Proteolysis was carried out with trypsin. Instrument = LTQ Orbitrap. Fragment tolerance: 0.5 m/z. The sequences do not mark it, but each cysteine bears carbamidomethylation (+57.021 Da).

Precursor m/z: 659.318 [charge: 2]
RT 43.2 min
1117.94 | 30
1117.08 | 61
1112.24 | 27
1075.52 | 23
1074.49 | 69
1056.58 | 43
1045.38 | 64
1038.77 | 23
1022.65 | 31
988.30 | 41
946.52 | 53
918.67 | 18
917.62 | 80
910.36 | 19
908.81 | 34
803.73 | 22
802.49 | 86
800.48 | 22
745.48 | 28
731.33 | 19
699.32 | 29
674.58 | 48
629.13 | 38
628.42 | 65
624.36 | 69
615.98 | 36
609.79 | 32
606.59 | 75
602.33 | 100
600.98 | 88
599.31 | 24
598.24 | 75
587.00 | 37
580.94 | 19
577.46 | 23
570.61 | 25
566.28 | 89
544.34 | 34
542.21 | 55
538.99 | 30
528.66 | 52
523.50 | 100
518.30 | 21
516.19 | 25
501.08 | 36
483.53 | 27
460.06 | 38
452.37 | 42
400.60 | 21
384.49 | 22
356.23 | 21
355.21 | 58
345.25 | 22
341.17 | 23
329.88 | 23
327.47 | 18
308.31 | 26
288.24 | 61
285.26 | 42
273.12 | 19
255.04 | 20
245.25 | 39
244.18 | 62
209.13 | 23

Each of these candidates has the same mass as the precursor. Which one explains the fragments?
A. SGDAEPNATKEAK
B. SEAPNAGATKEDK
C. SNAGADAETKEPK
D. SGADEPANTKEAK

The answer is SNAGADAETKEPK, option C.

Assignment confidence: secure, 99%
Peak labels:
- y2, 244.18
- b3-18, 255.04
- b3, 273.12
- b6, 516.19
- y10^2, 523.50
- y5, 602.33
- y12^2, 615.98
- b8-17, 699.32
- y6, 731.33
- y7, 802.49
- y8, 917.62
- y8+i, 918.67
- y10, 1045.38
- b11, 1074.49
- b11+i, 1075.52